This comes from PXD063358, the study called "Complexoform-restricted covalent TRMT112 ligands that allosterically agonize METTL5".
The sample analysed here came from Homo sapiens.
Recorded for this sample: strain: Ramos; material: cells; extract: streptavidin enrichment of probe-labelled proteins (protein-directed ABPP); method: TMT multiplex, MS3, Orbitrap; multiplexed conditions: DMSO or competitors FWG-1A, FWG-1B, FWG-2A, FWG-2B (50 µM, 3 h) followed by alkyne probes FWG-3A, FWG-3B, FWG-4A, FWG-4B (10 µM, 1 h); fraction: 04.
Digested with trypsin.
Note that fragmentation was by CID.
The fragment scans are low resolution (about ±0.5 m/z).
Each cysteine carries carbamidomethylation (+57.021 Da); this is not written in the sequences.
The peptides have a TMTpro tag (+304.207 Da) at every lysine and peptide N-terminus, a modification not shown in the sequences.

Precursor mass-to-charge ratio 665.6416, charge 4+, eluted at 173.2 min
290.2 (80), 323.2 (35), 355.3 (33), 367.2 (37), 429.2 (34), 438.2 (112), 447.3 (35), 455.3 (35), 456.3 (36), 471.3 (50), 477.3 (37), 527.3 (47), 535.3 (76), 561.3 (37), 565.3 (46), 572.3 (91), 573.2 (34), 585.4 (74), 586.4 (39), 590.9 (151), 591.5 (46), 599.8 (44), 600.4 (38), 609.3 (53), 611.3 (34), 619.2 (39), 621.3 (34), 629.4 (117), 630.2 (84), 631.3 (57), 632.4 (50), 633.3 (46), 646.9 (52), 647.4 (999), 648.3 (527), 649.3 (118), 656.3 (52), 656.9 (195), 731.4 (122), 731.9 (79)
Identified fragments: {"456.3": "y4", "731.4": "y14 2+"}
Match: ALSFLGFSAPTPIQALTLAPAIR - weak